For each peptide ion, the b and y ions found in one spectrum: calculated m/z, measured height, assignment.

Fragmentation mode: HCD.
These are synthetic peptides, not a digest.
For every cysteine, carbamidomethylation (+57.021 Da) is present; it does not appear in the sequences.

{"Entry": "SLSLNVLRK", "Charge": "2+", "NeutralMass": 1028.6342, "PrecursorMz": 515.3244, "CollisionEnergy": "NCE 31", "data": [[147.113, 4, "y1"], [201.123, 38, "b2"], [288.155, 16, "b3"], [303.214, 5, "y2"], [315.208, 4, "y5^2"], [371.750, 7, "y6^2"], [401.239, 1, "b4"], [415.266, 42, "y7^2"], [416.298, 12, "y3"], [442.272, 1, "b8^2"], [471.808, 7, "y8^2"], [629.409, 47, "y5"], [742.493, 26, "y6"], [829.525, 100, "y7"], [883.536, 3, "b8"]]}

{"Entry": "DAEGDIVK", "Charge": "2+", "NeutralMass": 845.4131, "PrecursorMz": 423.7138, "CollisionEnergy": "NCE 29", "data": [[147.113, 62, "y1"], [187.071, 97, "b2"], [246.181, 71, "y2"], [316.114, 5, "b3"], [359.265, 23, "y3"], [373.135, 2, "b4"], [474.292, 9, "y4"], [488.162, 5, "b5"], [531.314, 100, "y5"], [660.356, 92, "y6"], [731.393, 5, "y7"]]}

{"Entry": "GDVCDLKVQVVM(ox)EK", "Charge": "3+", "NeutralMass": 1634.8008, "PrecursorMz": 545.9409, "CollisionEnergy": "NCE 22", "data": [[147.113, 1, "y1"], [173.056, 6, "b2"], [261.633, 1, "y4^2"], [272.124, 11, "b3"], [311.167, 1, "y5^2"], [375.197, 1, "y6^2"], [394.684, 1, "b7^2"], [423.191, 2, "y3"], [424.731, 3, "y7^2"], [432.155, 4, "b4"], [444.218, 1, "b8^2"], [488.778, 7, "y8^2"], [508.247, 4, "b9^2"], [522.259, 8, "y4"], [545.320, 100, "y9^2"], [547.182, 2, "b5"], [557.782, 2, "b10^2"], [602.834, 41, "y10^2"], [607.316, 1, "b11^2"], [621.328, 9, "y5"], [660.266, 3, "b6"], [680.834, 1, "b12^2"], [682.849, 100, "y11^2"], [732.383, 18, "y12^2"], [749.386, 5, "y6"], [788.361, 2, "b7"], [848.455, 2, "y7"], [887.429, 2, "b8"], [976.550, 1, "y8"], [1015.488, 1, "b9"]]}

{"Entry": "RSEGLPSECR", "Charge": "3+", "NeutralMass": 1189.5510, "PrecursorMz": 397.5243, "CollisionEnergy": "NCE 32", "data": [[175.119, 9, "y1"], [244.140, 2, "b2"], [324.642, 29, "y5^2"], [335.150, 24, "y2"], [373.183, 18, "b3"], [430.204, 100, "b4"], [464.192, 12, "y3"], [543.289, 35, "b5"], [551.224, 63, "y4"], [648.277, 48, "y5"]]}

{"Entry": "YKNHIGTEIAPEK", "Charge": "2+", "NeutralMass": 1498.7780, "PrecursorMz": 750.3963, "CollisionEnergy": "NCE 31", "data": [[147.113, 9, "y1"], [276.155, 8, "y2"], [292.166, 11, "b2"], [373.208, 100, "y3"], [444.245, 21, "y4"], [543.267, 12, "b4"], [564.296, 9, "b10^2"], [604.817, 19, "y11^2"], [656.352, 23, "b5"], [668.865, 7, "y12^2"], [713.373, 7, "b6"], [844.441, 56, "y8"], [957.525, 18, "y9"], [1056.547, 10, "b9"], [1094.584, 12, "y10"], [1127.584, 41, "b10"], [1208.627, 16, "y11"]]}

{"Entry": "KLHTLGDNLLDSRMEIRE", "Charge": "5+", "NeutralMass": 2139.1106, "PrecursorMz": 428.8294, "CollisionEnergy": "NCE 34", "data": [[127.087, 1, "b3^3"], [148.060, 6, "y1"], [209.126, 1, "y3^2"], [240.650, 1, "b4^2"], [242.186, 2, "b2"], [297.192, 1, "b5^2"], [304.162, 2, "y2"], [325.703, 2, "b6^2"], [379.245, 5, "b3"], [383.216, 14, "b7^2"], [383.529, 1, "y9^3"], [417.246, 15, "y3"], [440.238, 36, "b8^2"], [460.735, 76, "y7^2"], [480.293, 2, "b4"], [496.780, 5, "b9^2"], [518.248, 100, "y8^2"], [532.284, 1, "b14^3"], [546.288, 4, "y4"], [574.790, 31, "y9^2"], [575.298, 18, "b15^3"], [593.377, 2, "b5"], [631.332, 1, "y10^2"], [650.398, 1, "b6"], [677.329, 5, "y5"], [765.425, 5, "b7"], [862.443, 2, "b15^2"], [879.468, 7, "b8"]]}

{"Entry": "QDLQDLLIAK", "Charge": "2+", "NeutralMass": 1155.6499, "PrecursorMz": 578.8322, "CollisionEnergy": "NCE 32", "data": [[147.113, 40, "y1"], [218.150, 100, "y2"], [244.093, 48, "b2"], [279.205, 1, "y5^2"], [331.234, 53, "y3"], [357.177, 41, "b3"], [400.747, 3, "y7^2"], [444.318, 32, "y4"], [457.289, 3, "y8^2"], [485.235, 2, "b4"], [557.402, 33, "y5"], [600.262, 2, "b5"], [672.429, 66, "y6"], [713.346, 3, "b6"], [800.488, 36, "y7"], [826.430, 2, "b7"], [913.572, 22, "y8"], [939.515, 1, "b8"], [1010.552, 1, "b9"], [1028.599, 10, "y9"]]}